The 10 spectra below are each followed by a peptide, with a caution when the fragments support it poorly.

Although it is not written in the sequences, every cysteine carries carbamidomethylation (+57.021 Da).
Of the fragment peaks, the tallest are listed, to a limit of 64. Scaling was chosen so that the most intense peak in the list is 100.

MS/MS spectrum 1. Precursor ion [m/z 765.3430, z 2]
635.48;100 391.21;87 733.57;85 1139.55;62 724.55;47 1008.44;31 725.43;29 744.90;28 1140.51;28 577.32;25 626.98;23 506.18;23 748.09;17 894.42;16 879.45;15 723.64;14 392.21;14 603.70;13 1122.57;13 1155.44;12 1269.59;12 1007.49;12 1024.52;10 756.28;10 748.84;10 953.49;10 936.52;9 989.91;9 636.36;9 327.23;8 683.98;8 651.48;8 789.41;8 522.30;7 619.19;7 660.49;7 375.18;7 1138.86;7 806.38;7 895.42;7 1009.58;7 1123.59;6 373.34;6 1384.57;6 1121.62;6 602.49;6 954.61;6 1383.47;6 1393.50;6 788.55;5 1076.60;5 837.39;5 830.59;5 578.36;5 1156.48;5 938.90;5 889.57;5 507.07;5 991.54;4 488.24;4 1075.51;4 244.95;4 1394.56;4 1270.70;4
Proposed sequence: FINM[Oxidation]NGLMADPM[Dioxidation]K [50%]; alternatively FINM[Oxidation]NGLM[Dioxidation]ADPMK [35%]
Neutral mass: 1528.671 Da
Fragment annotation for the leading candidate: [(837.39, "y7"), (894.42, "y8"), (1008.44, "y9"), (1155.44, "y10"), (1269.59, "y11"), (635.48, "y11++"), (375.18, "b3"), (806.38, "b7"), (1383.47, "b12"), (619.19, "b5-NH3"), (789.41, "b7-NH3"), (756.28, "p-H2O++"), (895.42, "y8 M+1"), (1009.58, "y9 M+1"), (1156.48, "y10 M+1"), (1270.70, "y11 M+1")]

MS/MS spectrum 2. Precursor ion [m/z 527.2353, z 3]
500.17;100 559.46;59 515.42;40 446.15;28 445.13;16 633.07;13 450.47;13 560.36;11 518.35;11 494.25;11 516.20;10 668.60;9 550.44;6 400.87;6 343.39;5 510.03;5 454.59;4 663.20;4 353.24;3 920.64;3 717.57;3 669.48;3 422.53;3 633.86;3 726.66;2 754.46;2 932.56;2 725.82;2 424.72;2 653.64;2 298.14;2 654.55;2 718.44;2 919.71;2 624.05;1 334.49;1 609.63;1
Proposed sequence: EDAM[Dioxidation]AMVDHCLKK [55%]; alternatively EDAMAM[Dioxidation]VDHCLKK [35%]
Neutral mass: 1578.684 Da
Fragment annotation for the leading candidate: [(343.39, "y5++"), (400.87, "y6++"), (450.47, "y7++"), (515.42, "y8++"), (633.07, "y10++"), (422.53, "y10+++"), (668.60, "y11++"), (446.15, "y11+++"), (725.82, "y12++"), (663.20, "b6-H2O")]

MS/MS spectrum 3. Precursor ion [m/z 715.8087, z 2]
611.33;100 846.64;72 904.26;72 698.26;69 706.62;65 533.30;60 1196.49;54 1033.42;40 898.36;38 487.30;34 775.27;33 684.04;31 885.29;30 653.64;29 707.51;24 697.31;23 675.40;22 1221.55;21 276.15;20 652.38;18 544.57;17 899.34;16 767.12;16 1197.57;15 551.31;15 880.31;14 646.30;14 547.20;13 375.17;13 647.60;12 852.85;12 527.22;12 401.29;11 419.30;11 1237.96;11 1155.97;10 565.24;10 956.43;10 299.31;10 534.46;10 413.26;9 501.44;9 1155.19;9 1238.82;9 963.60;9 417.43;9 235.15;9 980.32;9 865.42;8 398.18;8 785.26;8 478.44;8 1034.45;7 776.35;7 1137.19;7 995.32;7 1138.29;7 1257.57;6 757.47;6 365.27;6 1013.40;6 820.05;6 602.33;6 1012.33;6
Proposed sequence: SM[Oxidation]YEEEINE[Methyl]TR [90%]
Mods: oxidation on M2 and methylation on E9
Theoretical neutral mass: 1429.6031 Da
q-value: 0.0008
Neutral mass: 1429.603 Da
Order not fixed by the main ion series: S1-M2, T10-R11
Fragment annotation: [(276.15, "y2"), (419.30, "y3"), (533.30, "y4"), (646.30, "y5"), (775.27, "y6"), (904.26, "y7"), (1033.42, "y8"), (1196.49, "y9"), (235.15, "b2"), (398.18, "b3"), (527.22, "b4"), (785.26, "b6"), (898.36, "b7"), (1012.33, "b8"), (757.47, "y6-H2O"), (767.12, "b6-H2O"), (880.31, "b7-H2O"), (995.32, "b8-NH3"), (706.62, "p-H2O++"), (534.46, "y4 M+1"), (776.35, "y6 M+1"), (899.34, "b7 M+1"), (1034.45, "y8 M+1"), (1197.57, "y9 M+1")]

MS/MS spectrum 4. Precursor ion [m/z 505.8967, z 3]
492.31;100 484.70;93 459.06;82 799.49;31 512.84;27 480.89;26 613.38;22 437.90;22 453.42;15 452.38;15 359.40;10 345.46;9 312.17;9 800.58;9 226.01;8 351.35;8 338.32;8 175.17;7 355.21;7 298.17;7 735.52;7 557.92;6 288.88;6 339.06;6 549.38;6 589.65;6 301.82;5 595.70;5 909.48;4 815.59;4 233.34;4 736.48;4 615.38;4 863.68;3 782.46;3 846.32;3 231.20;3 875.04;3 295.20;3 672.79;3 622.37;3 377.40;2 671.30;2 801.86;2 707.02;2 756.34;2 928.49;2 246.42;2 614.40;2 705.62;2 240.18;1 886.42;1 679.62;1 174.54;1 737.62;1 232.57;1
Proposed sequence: [Delta:H(2)C(2)]-DGRHPQGEQM[Oxidation]YR [85%]
Mods: an acetaldehyde adduct on the N-terminus and oxidation on M10
Theoretical neutral mass: 1514.6685 Da
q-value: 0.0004
Neutral mass: 1514.668 Da
Order not fixed by the main ion series: G2-R3, G7-E8, Q9-Y11
Fragment annotation: [(175.17, "y1"), (613.38, "y4"), (799.49, "y6"), (512.84, "y8++"), (459.06, "y11+++"), (355.21, "b3"), (492.31, "b4"), (295.20, "b5++"), (359.40, "b6++"), (452.38, "b8++"), (671.30, "b11++"), (909.48, "y7-H2O"), (614.40, "y4 M+1"), (800.58, "y6 M+1")]

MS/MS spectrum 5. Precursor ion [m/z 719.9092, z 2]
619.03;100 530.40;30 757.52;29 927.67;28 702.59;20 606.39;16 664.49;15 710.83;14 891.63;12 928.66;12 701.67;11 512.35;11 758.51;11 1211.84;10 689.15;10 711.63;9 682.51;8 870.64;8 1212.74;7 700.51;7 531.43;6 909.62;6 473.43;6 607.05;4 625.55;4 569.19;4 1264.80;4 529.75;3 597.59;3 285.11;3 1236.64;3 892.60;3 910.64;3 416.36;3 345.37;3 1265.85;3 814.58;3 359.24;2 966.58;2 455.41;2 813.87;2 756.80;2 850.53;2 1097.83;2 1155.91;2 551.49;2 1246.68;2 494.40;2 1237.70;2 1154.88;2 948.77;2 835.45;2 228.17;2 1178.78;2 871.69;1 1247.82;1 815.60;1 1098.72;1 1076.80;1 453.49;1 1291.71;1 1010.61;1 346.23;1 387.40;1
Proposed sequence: Q[Deamidated]PDGLLRKGLGQR [95%]
Mods: deamidation on Q1
Theoretical neutral mass: 1437.8052 Da
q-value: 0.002
Neutral mass: 1437.804 Da
Order not fixed by the main ion series: Q1-P2, G4-L5, R7-K8, L10-Q12
Fragment annotation: [(473.43, "y4"), (530.40, "y5"), (814.58, "y7"), (927.67, "y8"), (1097.83, "y10"), (607.05, "y11++"), (512.35, "b5"), (625.55, "b6"), (909.62, "b8"), (966.58, "b9"), (1264.80, "b12"), (891.63, "b8-H2O"), (1246.68, "b12-H2O"), (710.83, "p-H2O++"), (531.43, "y5 M+1"), (815.60, "y7 M+1"), (928.66, "y8 M+1"), (1098.72, "y10 M+1"), (1265.85, "b12 M+1")]

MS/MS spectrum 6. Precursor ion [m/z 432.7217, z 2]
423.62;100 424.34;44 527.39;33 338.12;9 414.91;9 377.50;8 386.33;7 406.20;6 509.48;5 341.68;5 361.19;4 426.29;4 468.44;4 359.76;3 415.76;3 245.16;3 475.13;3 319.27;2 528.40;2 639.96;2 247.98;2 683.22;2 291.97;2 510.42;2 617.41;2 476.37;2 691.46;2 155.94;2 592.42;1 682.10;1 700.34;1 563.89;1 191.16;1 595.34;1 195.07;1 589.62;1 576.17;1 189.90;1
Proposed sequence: FW[Trp->Kynurenin]HAATK [90%]
Mods: oxidation to kynurenine on W2
Theoretical neutral mass: 863.4290 Da
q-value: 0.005
Neutral mass: 863.429 Da
Order not fixed by the main ion series: F1-W2, A5-K7
Fragment annotation: [(319.27, "y3"), (527.39, "y5"), (338.12, "b2"), (475.13, "b3"), (423.62, "p-H2O++")]

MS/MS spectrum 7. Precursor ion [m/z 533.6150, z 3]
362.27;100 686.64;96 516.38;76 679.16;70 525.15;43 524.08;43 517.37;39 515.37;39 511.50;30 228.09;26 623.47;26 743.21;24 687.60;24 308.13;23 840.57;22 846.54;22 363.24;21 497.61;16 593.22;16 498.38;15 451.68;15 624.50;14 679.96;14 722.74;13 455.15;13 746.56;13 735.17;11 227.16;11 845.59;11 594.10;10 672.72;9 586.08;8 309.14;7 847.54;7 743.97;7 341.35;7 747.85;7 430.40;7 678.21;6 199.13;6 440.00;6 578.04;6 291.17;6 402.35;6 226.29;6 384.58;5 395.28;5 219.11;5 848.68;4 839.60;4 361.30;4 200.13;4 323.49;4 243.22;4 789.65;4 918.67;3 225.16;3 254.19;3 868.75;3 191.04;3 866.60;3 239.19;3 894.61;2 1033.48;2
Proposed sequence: not identified
Neutral mass: 1597.823 Da

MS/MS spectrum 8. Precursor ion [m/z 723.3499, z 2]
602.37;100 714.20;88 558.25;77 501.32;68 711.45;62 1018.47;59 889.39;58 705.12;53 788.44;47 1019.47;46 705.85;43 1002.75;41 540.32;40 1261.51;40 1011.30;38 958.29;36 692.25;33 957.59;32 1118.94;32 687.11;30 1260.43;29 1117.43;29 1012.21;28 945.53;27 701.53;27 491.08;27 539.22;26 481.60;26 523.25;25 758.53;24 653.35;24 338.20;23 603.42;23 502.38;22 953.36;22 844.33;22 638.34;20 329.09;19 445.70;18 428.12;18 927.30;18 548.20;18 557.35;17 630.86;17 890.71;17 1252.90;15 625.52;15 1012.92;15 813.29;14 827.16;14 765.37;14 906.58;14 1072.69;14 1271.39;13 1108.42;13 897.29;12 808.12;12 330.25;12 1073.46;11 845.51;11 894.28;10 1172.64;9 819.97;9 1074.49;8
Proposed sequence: GQE[Methyl]VETSVTYYR [90%]
Mods: methylation on E3
Theoretical neutral mass: 1444.6834 Da
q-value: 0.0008
Neutral mass: 1444.685 Da
Order not fixed by the main ion series: G1-Q2, Y11-R12
Fragment annotation: [(338.20, "y2"), (501.32, "y3"), (602.37, "y4"), (701.53, "y5"), (788.44, "y6"), (889.39, "y7"), (1018.47, "y8"), (1117.43, "y9"), (1260.43, "y10"), (630.86, "y10++"), (329.09, "b3"), (428.12, "b4"), (557.35, "b5"), (844.33, "b8"), (945.53, "b9"), (1108.42, "b10"), (539.22, "b5-H2O"), (540.32, "b5-NH3"), (714.20, "p-H2O++"), (502.38, "y3 M+1"), (603.42, "y4 M+1"), (845.51, "b8 M+1"), (1019.47, "y8 M+1")]

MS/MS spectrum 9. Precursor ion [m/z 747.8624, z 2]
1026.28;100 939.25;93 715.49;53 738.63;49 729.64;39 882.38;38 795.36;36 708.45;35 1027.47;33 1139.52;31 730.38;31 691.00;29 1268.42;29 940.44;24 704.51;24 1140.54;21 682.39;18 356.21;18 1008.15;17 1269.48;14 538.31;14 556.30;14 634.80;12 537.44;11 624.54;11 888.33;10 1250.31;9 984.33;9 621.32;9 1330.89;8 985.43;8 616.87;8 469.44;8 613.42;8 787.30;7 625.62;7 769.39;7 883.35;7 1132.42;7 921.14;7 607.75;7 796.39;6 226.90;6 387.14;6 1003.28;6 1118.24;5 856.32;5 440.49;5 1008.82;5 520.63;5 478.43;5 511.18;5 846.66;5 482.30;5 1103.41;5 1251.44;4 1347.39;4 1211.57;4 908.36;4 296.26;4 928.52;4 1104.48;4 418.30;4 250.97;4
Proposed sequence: ILELSGSSSEDSE[Methyl]K [55%]; alternatively ILELSGSSSE[Methyl]DSEK [20%]; alternatively ILELSGSSSED[Methyl]SEK [15%]
Neutral mass: 1493.710 Da
Fragment annotation for the leading candidate: [(621.32, "y5"), (708.45, "y6"), (795.36, "y7"), (882.38, "y8"), (939.25, "y9"), (1026.28, "y10"), (1139.52, "y11"), (1268.42, "y12"), (634.80, "y12++"), (356.21, "b3"), (469.44, "b4"), (556.30, "b5"), (613.42, "b6"), (787.30, "b8"), (538.31, "b5-H2O"), (682.39, "b7-H2O"), (769.39, "b8-H2O"), (738.63, "p-H2O++"), (796.39, "y7 M+1"), (883.35, "y8 M+1"), (940.44, "y9 M+1"), (1027.47, "y10 M+1"), (1140.54, "y11 M+1"), (1269.48, "y12 M+1")]

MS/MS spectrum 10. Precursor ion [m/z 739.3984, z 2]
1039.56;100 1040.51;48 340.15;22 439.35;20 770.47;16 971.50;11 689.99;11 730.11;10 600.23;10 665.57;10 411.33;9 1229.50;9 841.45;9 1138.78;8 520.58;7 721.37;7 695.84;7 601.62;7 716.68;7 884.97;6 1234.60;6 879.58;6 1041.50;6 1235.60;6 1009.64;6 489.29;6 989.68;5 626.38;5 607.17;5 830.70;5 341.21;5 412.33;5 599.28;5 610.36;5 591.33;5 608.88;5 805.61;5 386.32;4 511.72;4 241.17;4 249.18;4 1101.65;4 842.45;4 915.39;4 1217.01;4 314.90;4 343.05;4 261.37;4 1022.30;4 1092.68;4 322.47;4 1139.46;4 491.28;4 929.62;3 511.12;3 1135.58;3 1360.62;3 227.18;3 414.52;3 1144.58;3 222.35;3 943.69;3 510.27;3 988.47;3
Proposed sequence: VPE[Methyl]VPTAPATDAAPK [85%]
Mods: methylation on E3
Theoretical neutral mass: 1476.7824 Da
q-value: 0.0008
Neutral mass: 1476.782 Da
Order not fixed by the main ion series: P2-E3, P5-T6, P8-D11, P14-K15
Fragment annotation: [(386.32, "y4"), (770.47, "y8"), (841.45, "y9"), (1039.56, "y11"), (689.99, "y14++"), (340.15, "b3"), (439.35, "b4"), (1092.68, "b11"), (1234.60, "b13"), (227.18, "y2-NH3"), (1360.62, "y14-H2O"), (411.33, "a4"), (1135.58, "a12"), (730.11, "p-H2O++"), (842.45, "y9 M+1"), (1040.51, "y11 M+1"), (1235.60, "b13 M+1")]

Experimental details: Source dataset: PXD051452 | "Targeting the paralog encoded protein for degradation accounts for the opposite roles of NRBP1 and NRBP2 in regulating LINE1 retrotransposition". In terms of species, the sample is from Homo sapiens. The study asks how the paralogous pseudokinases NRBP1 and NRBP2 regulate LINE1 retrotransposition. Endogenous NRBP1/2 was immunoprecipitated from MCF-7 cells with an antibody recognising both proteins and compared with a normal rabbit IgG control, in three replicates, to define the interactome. Enzyme: trypsin. Expect fragment mass errors of up to 0.5 m/z.